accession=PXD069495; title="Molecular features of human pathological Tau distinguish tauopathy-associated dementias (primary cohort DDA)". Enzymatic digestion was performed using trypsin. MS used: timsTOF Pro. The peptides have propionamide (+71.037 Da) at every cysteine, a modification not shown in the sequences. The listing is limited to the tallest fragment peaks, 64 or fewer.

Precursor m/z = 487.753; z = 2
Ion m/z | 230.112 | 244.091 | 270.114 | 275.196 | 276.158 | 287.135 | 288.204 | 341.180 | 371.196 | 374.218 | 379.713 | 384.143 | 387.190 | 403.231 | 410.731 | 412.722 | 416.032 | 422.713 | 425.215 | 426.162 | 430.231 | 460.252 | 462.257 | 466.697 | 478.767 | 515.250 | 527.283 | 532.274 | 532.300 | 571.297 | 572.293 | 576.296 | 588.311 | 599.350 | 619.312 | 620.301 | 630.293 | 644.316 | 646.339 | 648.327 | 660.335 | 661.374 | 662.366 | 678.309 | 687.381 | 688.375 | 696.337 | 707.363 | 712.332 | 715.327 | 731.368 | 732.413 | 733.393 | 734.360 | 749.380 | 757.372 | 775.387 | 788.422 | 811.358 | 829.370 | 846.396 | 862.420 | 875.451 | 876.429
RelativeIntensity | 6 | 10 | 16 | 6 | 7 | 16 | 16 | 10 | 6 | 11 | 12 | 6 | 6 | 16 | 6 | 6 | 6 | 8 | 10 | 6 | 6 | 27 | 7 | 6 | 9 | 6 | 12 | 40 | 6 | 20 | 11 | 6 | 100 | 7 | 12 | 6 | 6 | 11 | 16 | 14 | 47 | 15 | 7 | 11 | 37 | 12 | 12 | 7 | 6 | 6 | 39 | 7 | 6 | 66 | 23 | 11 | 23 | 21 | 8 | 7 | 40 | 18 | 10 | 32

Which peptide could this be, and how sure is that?
ADTVQGEVR (confident, 99%)

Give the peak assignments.
m/z 387.190: b_4+
m/z 403.231: y_3+
m/z 460.252: y_4+
m/z 515.250: b_5+
m/z 588.311: y_5+
m/z 687.381: y_6+
m/z 788.422: y_7+